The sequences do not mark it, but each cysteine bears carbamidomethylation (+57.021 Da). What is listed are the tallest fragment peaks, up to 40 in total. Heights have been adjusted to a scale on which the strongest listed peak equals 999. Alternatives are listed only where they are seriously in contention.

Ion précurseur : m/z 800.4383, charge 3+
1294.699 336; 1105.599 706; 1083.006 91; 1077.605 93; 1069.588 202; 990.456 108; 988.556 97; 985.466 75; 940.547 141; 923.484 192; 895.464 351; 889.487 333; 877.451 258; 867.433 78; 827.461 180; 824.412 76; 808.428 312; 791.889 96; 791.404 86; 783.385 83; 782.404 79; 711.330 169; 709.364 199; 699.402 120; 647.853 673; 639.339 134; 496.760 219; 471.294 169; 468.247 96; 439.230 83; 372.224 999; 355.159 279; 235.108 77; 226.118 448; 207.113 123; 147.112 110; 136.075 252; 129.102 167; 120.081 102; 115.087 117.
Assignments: 147.112 is y1 +K; 372.224 is y3 +PQ; 471.294 is y4 +V; 699.402 is y6 +DI; 827.461 is y7 +Q; 940.547 is y8 +I; 1069.588 is y9 +E; 1294.699 is y11 +PQ; 647.853 is y11^2+; 709.364 is b7; 808.428 is b8 +V; 895.464 is b9 +S; 496.760 is b10^2+ +P; 1105.599 is b11 +L; 129.102 is y1-18; 639.339 is y11-17^2+; 791.404 is b8-17; 877.451 is b9-18; 439.230 is b9-18^2+; 1077.605 is a11; 226.118 is int. PQ; 355.159 is int. PQE; 468.247 is int. LPQE; 711.330 is int. PQEIQD
Interpretation: VSTVHNAVSPLPQEIQDIVPQK - 99%
Error: +3.1 ppm; Matched intensity: 77%; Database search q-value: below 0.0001; Order taken from the database: V1-A7, P12-Q13, D17-I18, P20-Q21

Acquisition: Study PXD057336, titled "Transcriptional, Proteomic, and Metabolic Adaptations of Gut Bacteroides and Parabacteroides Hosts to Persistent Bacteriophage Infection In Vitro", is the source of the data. Proteolytic enzyme: trypsin. MS instrument: Orbitrap Exploris 480 | fragmentation: HCD.